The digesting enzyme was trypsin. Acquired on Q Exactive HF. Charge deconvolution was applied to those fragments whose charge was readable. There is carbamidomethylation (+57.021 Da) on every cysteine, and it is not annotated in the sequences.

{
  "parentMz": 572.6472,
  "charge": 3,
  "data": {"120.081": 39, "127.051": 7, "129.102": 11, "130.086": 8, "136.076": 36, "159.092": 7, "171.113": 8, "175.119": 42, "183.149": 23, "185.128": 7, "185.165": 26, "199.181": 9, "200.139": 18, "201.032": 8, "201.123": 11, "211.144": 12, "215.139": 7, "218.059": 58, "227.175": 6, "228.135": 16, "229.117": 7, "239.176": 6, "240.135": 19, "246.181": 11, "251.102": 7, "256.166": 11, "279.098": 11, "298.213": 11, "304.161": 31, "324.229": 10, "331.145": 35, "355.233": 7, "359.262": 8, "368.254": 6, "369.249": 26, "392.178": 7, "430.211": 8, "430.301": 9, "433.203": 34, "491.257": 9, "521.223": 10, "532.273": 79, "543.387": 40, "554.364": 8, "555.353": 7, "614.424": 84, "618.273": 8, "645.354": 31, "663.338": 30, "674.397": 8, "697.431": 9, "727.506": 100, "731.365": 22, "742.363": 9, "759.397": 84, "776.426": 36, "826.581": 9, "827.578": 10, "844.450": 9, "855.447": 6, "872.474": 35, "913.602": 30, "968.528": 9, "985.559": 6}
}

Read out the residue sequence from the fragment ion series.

Precursor at m/z 572.6472 and 3+, hence neutral mass 1714.920 Da.

y ions: C-terminus first, starting mass water plus a proton (19.018):
y1 175.119: +156.101 = R
y2 304.161: +129.042 = E
y3 433.203: +129.042 = E
y4 532.273: +99.070 = V
y5 645.354: +113.081 = L/I
y6 759.397: +114.043 = N
y7 872.474: +113.077 = L/I
y8 985.559: +113.085 = L/I
From the last y ion to the intact peptide (MH+): 730.37 = a stretch that the mass alone does not identify

For the b series, read from the N-terminus and start from a proton (1.007):
b2 279.098: +278.091 = a mass that would fit D + Y, or F + M, or M + M(+15.99)
b3 392.178: +113.080 = L/I
b4 521.223: +129.045 = E
b5 618.273: +97.050 = P
b6 731.365: +113.092 = L/I
b7 844.450: +113.085 = L/I

Reading, N- to C-terminus: {278.091}LEPLLLNLVEER (unresolved stretches are given as masses). I and L are not distinguished.

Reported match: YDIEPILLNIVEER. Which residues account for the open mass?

The gap of 278.091 is YD, calculated 278.090.
The peptide's calculated mass is 1714.914 Da.

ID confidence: 0.99
Ions assigned: 136.076 = imm. Y | 175.119 = y1 | 251.102 = a2 | 279.098 = b2 | 304.161 = y2 | 324.229 = internal-PIL | 392.178 = b3 | 433.203 = y3 | 521.223 = b4 | 532.273 = y4 | 618.273 = b5 | 645.354 = y5 | 731.365 = b6 | 742.363 = y6-NH3 | 759.397 = y6 | 844.450 = b7 | 855.447 = y7-NH3 | 872.474 = y7 | 968.528 = y8-NH3 | 985.559 = y8